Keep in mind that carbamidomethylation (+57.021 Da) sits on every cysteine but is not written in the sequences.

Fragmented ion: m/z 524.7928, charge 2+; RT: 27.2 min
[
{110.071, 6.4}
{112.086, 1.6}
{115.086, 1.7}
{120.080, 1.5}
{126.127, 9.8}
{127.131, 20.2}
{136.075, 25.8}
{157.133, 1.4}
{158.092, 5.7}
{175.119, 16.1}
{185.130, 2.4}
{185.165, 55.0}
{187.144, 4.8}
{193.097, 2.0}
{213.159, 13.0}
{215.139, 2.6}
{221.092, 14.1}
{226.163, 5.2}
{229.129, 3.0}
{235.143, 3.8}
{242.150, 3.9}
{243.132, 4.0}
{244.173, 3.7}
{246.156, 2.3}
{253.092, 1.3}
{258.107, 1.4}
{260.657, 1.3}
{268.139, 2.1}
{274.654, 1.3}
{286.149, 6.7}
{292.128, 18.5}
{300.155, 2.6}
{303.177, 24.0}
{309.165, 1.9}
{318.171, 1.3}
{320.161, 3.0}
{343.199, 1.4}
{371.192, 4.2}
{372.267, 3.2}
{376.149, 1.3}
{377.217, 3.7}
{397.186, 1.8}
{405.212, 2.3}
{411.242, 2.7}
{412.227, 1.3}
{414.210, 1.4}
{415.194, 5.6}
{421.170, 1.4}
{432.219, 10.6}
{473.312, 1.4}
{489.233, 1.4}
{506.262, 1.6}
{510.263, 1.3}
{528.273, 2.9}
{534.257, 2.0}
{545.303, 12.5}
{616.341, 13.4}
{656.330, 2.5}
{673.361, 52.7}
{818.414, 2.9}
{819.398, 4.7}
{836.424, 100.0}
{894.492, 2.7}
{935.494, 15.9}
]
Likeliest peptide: IVYGALEGAR (prob. 0.99)
Calculated monoisotopic mass: 1047.5713 Da | Precursor error: -0.2 ppm | Share of listed intensity explained: 82% | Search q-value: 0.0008 | Taxon: Actinosynnema pretiosum
Peaks accounted for: y1 175.119 | y2 246.156 | y3 303.177 | y4 432.219 | y5 545.303 | y6 616.341 | y7 673.361 | y8 836.424 | y9 935.494 | b2 213.159 | y1-NH3 158.092 | y2-NH3 229.129 | y3-NH3 286.149 | y4-H2O 414.210 | y4-NH3 415.194 | y5-NH3 528.273 | y7-NH3 656.330 | y8-H2O 818.414 | y8-NH3 819.398 | a2 185.165 | internal-YG-CO 193.097 | internal-LE-CO 215.139 | internal-YG 221.092 | internal-GAL 242.150 | internal-LE 243.132 | internal-EGA 258.107 | internal-YGA 292.128 | internal-LEG 300.155 | internal-VYG 320.161 | internal-GALE 371.192 | internal-YGAL 405.212 | R-NH3 immonium 112.086 | Y immonium 136.075

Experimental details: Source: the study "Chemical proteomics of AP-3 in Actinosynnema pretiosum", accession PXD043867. The sample was taken from Actinosynnema pretiosum. Recorded for this sample: strain: ATCC 31280; material: mycelium cell lysate; genotype: wild type; extract: photoaffinity probe pull-down, streptavidin enrichment; tmt mix: dead-YNE control probe (126) and QG-YNE AP-3 probe (127). Digestion was done with trypsin. Data were collected with HCD fragmentation on Orbitrap Fusion Lumos.